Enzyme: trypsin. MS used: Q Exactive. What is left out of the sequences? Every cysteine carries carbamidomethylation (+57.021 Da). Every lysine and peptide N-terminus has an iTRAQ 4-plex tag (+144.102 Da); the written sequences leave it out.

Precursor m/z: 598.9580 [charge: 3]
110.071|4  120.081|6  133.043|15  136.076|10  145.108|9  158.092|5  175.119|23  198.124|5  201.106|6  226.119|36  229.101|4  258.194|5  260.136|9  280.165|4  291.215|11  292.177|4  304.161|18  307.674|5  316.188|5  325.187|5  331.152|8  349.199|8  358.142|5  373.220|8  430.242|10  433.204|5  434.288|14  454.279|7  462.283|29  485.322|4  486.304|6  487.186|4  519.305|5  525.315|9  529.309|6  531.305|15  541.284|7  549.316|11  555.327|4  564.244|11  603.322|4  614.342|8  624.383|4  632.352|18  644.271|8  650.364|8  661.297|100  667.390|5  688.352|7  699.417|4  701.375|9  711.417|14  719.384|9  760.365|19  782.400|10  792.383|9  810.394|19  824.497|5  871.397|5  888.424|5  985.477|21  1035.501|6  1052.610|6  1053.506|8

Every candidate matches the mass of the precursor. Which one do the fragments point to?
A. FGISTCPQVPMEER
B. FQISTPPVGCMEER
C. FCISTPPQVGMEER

Answer: A
Counting the matched b and y ions gives 16 for A, 5 for B and 5 for C.

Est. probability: 99%
Ions assigned:
m/z 120.081: imm F
m/z 133.043: imm C(cam)
m/z 145.108: whole tag
m/z 158.092: y1-NH3
m/z 175.119: y1
m/z 198.124: int(PQ-CO)
m/z 201.106: int(PM-CO)
m/z 226.119: int(PQ)
m/z 229.101: int(PM)
m/z 292.177: b1
m/z 304.161: y2
m/z 325.187: int(PQV)
m/z 331.152: y5^2+
m/z 349.199: b2
m/z 358.142: int(PME)
m/z 433.204: y3
m/z 434.288: a3
m/z 462.283: b3
m/z 487.186: int(PMEE)
m/z 531.305: b4-H2O
m/z 549.316: b4
m/z 564.244: y4
m/z 632.352: b5-H2O
m/z 644.271: y5-NH3
m/z 650.364: b5
m/z 661.297: y5
m/z 760.365: y6
m/z 782.400: a6
m/z 792.383: b6-H2O
m/z 810.394: b6
m/z 871.397: y7-NH3
m/z 888.424: y7
m/z 985.477: y8
m/z 1035.501: b8